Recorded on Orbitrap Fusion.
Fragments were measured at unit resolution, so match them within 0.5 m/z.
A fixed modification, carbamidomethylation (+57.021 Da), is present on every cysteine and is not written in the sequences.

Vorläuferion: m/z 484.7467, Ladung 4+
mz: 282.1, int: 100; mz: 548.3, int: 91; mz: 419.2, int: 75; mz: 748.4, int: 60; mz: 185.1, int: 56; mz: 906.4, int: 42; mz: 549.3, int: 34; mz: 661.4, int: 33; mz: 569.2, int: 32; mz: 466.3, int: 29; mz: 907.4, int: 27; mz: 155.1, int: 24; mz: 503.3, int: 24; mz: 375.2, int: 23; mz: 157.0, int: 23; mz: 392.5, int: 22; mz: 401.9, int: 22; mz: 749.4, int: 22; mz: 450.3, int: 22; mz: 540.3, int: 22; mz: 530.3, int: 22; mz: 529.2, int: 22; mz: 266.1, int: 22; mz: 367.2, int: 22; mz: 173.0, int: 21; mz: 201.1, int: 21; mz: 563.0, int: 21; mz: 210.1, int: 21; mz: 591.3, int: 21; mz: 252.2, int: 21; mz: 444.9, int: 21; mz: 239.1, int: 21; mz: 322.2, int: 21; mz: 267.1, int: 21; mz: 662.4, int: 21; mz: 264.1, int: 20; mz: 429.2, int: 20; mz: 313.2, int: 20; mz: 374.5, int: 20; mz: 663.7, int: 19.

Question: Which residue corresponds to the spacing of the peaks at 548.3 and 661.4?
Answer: The residue matching the gap of 113.1 is leucine or isoleucine (L/I), residue mass 113.1.

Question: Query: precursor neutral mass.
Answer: M = (m/z − 1.00728) × 4 = 1934.958 Da.

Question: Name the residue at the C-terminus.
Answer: It is arginine (R).

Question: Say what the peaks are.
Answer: 185.1 = y1 | 282.1 = y2 | 419.2 = y3 | 548.3 = y4 | 661.4 = y5 | 748.4 = y6 | 906.4 = y8 | 375.2 = b3 | 252.2 = b4++ | 401.9 = b7++ | 466.3 = b8++ | 264.1 = y2-H2O | 530.3 = y4-H2O | 210.1 = a2 or y3++ | 503.3 = b4 or y9++ | 549.3 = y4 iso1 | 749.4 = y6 iso1 | 907.4 = y8 iso1

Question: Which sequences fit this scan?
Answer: K[+8.0142]THQPSDEVGTSIEHPR[+10.0083]
P(correct): 0.99

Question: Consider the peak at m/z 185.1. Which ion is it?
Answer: m/z 185.1, ion y1, the last residue (R), charge 1+.

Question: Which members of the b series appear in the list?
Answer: b3, b4, b7 and b8.

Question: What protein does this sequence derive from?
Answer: Ribonucleases P/MRP protein subunit POP1 (POP1, Q99575), residues 751 to 767.